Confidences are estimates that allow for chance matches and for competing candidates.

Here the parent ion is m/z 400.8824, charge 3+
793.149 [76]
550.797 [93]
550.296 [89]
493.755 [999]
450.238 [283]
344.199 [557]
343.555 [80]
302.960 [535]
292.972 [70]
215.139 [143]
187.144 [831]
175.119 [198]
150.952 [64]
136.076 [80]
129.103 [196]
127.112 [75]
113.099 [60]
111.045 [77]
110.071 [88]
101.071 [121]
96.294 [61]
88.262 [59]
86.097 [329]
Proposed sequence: TLSPDQRVER [99%]
Formula: C49H85N17O18
Theoretical neutral mass: 1199.6258 Da
Mass error: -0.4 ppm
Explained intensity: 71%
Cleavages seen: 5 of 9
Peaks accounted for:
  86.097 L/I immonium
  101.071 Q immonium
  175.119 y1+
  187.144 a2+
  215.139 b2+
  344.199 y5++
  450.238 y7++
  493.755 y8++
  550.296 y9++
  550.797 y9++ M+1

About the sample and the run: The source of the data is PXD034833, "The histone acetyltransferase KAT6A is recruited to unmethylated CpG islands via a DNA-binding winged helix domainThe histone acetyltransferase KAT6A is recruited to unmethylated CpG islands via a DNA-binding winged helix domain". Material from Homo sapiens was analysed. Sample conditions: strain: HEK293; material: cells; extract: FLAG immunoprecipitation. Digestion enzyme: trypsin. How were the spectra acquired? On Q Exactive HF, using HCD.